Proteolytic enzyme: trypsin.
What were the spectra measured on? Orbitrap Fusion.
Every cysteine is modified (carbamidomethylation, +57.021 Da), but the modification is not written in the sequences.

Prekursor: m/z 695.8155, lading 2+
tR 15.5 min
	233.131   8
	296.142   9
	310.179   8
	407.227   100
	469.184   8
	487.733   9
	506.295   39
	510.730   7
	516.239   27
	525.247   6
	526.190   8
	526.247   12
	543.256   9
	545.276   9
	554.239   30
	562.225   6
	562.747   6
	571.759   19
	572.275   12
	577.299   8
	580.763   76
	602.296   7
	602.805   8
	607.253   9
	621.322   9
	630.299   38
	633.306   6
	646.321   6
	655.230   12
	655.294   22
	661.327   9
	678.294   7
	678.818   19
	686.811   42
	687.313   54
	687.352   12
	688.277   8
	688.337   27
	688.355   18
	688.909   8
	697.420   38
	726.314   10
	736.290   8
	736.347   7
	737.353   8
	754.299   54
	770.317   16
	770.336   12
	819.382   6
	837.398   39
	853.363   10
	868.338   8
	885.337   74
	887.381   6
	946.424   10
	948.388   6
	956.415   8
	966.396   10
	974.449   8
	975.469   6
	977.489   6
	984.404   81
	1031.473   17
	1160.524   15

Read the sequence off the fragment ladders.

The precursor appears at m/z 695.8155 with charge 2+; its neutral mass is 1389.616 Da.

y series, C-terminal residue first, counted from water plus a proton (19.018):
y2 310.179: +291.161 = perhaps K + Y (order unknown)
y3 407.227: +97.048 = P
y4 506.295: +99.068 = V
y5 621.322: +115.027 = D
y6 736.347: +115.025 = D
y7 837.398: +101.051 = T
y8 974.449: +137.051 = H
y9 1031.473: +57.024 = G
y10 1160.524: +129.051 = E
From the final y ion to the whole peptide (MH+): 230.10 = perhaps E + T, or M + V (order unknown)

Beginning at a proton (1.007), read the b ions from the N-terminus:
b ion 554.239: +553.232 = a gap, not read here
b ion 655.294: +101.055 = T
b ion 770.317: +115.023 = D
b ion 885.337: +115.020 = D
b ion 984.404: +99.067 = V
Gap from the last b ion to MH+ - H2O: 388.21 = a gap, not read here

Combined: <230.10>EGHTDDVP<291.161>. These steps give only the mass of each gap.

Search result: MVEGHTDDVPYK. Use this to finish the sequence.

230.10: MV, 230.109 by calculation
291.161: YK, 291.158 by calculation
Peptide mass: 1389.623 Da (calculated).

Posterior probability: 99%
Fragment matches: 407.227 -> y(3), 984.404 -> b(9), 580.763 -> y(10)++, 885.337 -> b(8), 687.313 -> p-NH3++, 686.811 -> p-H2O++, 506.295 -> y(4), 837.398 -> y(7), 630.299 -> y(11)++, 554.239 -> b(5), 516.239 -> y(9)++, 655.294 -> b(6), 571.759 -> y(10)-H2O++, 1031.473 -> y(9), 770.317 -> b(7), 1160.524 -> y(10), 966.396 -> b(9)-H2O, 487.733 -> y(8)++, 621.322 -> y(5), 956.415 -> a(9), 974.449 -> y(8), 310.179 -> y(2), 736.347 -> y(6), 819.382 -> y(7)-H2O